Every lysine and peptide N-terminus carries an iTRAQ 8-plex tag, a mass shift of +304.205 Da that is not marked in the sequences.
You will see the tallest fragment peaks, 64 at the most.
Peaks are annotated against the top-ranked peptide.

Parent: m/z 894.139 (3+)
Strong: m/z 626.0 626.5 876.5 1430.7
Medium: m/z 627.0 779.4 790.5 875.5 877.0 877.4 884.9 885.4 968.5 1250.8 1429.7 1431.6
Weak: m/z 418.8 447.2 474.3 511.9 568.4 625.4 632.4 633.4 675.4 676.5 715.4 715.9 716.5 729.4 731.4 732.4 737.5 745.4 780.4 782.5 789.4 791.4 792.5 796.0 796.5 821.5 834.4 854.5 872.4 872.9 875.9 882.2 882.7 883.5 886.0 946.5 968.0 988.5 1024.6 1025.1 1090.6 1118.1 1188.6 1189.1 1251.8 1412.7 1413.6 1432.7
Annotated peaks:
m/z 447.2: y(4)
m/z 875.5: y(8)
m/z 1090.6: y(10)
m/z 1430.7: y(13)
m/z 715.9: y(13)++
m/z 737.5: b(1)
m/z 418.8: b(2)++
m/z 511.9: b(3)++
m/z 568.4: b(4)++
m/z 1250.8: b(5)
m/z 626.0: b(5)++
m/z 731.4: b(7)++
m/z 796.0: b(8)++
m/z 968.5: b(11)++
m/z 1024.6: b(12)++
m/z 729.4: y(7)-NH3
m/z 1412.7: y(13)-H2O
m/z 1251.8: b(5) isotope
m/z 1431.6: y(13) isotope
Call: KVWLDPNETNEIAN[Deamidated]ANSR (40%); alternatively KVWLDPNETN[Deamidated]EIANANSR (25%)
Neutral mass: 2679.395 Da

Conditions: Organism(s): Homo sapiens. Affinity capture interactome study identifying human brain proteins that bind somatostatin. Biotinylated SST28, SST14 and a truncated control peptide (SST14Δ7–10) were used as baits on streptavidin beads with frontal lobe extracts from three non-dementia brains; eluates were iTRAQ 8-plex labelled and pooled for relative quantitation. Sample details: material: brain frontal lobe extract; clinical group: non-dementia postmortem; extract: streptavidin affinity capture eluate with biotinylated somatostatin peptide baits; mixed baits: SST28, SST14, SST14Δ7–10 control. Proteins were proteolysed with trypsin. Precursors were fragmented using CID; instrument: Orbitrap Fusion ETD. Fragment masses are of low resolution, good to about 0.5 m/z.